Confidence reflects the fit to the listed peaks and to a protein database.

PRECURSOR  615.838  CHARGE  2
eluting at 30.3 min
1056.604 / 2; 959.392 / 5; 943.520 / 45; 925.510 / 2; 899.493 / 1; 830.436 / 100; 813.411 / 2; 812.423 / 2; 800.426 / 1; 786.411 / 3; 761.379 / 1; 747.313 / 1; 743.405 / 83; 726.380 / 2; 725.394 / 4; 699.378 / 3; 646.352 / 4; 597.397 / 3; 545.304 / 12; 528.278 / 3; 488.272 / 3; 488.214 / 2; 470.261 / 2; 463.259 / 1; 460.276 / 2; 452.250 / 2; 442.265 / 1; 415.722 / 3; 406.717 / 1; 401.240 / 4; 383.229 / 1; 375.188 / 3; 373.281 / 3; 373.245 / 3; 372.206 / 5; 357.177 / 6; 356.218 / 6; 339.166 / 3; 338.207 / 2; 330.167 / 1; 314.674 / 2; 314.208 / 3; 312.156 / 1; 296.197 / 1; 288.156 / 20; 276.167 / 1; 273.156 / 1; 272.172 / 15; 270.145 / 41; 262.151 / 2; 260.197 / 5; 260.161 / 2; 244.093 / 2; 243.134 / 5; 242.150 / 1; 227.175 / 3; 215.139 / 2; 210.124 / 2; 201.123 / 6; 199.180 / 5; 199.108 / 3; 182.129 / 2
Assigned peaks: y2 at 276.167 | y5 at 545.304 | y6 at 646.352 | y7 at 743.405 | y7++ at 372.206 | y8 at 830.436 | y8++ at 415.722 | y9 at 943.520 | y10 at 1056.604 | b3 at 288.156 | b4 at 401.240 | b5 at 488.272 | y5-NH3 at 528.278 | y6-H2O++ at 314.674 | y7-H2O at 725.394 | y7-NH3 at 726.380 | y8-H2O at 812.423 | y8-NH3 at 813.411 | y8-H2O++ at 406.717 | y9-H2O at 925.510 | y9-H2O++ at 463.259 | b3-H2O at 270.145 | b4-H2O at 383.229 | b5-H2O at 470.261 | a3 at 260.161 | a4 at 373.245 | a5 at 460.276 | PT internal at 199.108 | II-CO internal at 199.180 | SI internal at 201.123 | II internal at 227.175 | SII-H2O internal at 296.197 | SII internal at 314.208
Possible peptides:
1. SSIISPTPTATR (prob. 0.99)
Mods: none
Elemental formula: C52H91N15O19
Monoisotopic mass: 1229.6616 Da
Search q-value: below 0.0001
Taxon: Chaetomium thermophilum
Observed mass: 1229.661 Da
Stretches of unproven order: P8-A10, T11-R12

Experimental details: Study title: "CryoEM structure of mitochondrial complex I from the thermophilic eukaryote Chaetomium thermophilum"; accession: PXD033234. The sample material stems from Thermochaetoides thermophila. Sample details: material: purified mitochondrial complex I. Cleaved with trypsin. Recorded with HCD fragmentation (instrument: Orbitrap Fusion Lumos).